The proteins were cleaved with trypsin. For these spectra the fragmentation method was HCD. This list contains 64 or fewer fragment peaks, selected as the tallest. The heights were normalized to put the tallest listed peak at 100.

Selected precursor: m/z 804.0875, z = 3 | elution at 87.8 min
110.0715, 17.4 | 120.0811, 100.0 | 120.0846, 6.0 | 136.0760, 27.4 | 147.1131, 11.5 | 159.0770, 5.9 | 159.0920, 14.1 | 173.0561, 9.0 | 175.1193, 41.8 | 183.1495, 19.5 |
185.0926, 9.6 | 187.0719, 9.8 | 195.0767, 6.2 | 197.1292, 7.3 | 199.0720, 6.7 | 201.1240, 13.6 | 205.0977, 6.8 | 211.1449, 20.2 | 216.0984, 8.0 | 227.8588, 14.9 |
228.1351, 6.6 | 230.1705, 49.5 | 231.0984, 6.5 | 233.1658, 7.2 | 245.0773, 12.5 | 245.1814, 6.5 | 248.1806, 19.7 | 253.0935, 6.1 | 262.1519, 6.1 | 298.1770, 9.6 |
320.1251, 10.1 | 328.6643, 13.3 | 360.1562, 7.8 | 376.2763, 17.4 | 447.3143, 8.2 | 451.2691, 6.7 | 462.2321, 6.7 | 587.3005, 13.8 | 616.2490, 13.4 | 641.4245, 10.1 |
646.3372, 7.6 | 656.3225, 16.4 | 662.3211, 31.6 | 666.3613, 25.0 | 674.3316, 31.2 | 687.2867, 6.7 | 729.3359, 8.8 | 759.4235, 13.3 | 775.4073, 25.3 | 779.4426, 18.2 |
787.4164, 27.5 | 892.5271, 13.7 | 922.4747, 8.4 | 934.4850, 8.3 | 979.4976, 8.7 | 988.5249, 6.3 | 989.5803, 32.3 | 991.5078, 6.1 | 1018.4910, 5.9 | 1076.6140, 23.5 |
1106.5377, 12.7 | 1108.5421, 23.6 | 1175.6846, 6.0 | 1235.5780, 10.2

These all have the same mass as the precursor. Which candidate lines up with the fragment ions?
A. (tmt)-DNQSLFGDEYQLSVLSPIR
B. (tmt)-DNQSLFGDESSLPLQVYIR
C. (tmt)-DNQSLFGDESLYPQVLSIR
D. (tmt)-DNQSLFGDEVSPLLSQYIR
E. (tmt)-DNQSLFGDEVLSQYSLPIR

Answer: D
Matched ions (b and y): 9 for A, 10 for B, 9 for C, 15 for D and 10 for E.

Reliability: 0.99
Peak labels:
120.0811	imm(F)
230.1705	tag ion
175.1193	y1
989.5803	y8
674.3316	b4
787.4164	b5
136.0760	imm(Y)
666.3613	y5
1076.6140	y9
211.1449	internal-PL
183.1495	internal-PL-CO
779.4426	y6
656.3225	b4-H2O
587.3005	b3
892.5271	y7
201.1240	internal-SL
759.4235	a5
1106.5377	b8
245.0773	internal-DE
1235.5780	b9
320.1251	internal-FGD
185.0926	internal-SP
298.1770	internal-SPL
173.0561	internal-GD
934.4850	b6
216.0984	internal-QS
646.3372	a4
205.0977	internal-FG
451.2691	y3
991.5078	b7
1175.6846	y10